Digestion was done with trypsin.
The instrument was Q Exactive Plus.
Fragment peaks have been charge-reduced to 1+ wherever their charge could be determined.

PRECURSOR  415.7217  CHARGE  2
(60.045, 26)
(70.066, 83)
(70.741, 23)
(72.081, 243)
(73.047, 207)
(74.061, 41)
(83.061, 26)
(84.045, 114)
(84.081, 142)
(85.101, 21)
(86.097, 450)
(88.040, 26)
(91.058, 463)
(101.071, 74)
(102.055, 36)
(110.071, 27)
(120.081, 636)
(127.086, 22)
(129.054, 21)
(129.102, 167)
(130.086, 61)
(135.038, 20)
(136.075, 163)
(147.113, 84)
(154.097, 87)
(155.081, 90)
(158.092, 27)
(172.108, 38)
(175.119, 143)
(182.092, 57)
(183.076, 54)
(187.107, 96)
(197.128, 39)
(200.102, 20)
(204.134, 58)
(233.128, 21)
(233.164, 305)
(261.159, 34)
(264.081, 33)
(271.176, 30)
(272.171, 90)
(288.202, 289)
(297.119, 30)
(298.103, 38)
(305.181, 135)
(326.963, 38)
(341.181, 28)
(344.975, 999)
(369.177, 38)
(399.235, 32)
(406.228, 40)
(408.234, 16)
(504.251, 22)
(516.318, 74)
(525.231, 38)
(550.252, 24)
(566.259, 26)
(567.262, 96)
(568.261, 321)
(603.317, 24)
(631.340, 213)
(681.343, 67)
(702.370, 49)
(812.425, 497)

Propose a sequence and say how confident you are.
1. QADVEIR (99%)

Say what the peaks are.
72.081  immonium V
84.045  immonium E-H2O
86.097  immonium L/I
88.040  immonium D
101.071  a1
102.055  immonium E
158.092  y1-NH3
172.108  a2
175.119  y1
182.092  b2-H2O
183.076  b2-NH3
200.102  b2
271.176  y2-NH3
288.202  y2
297.119  b3-H2O
298.103  b3-NH3
399.235  y3-H2O
516.318  y4
525.231  b5-H2O
631.340  y5
702.370  y6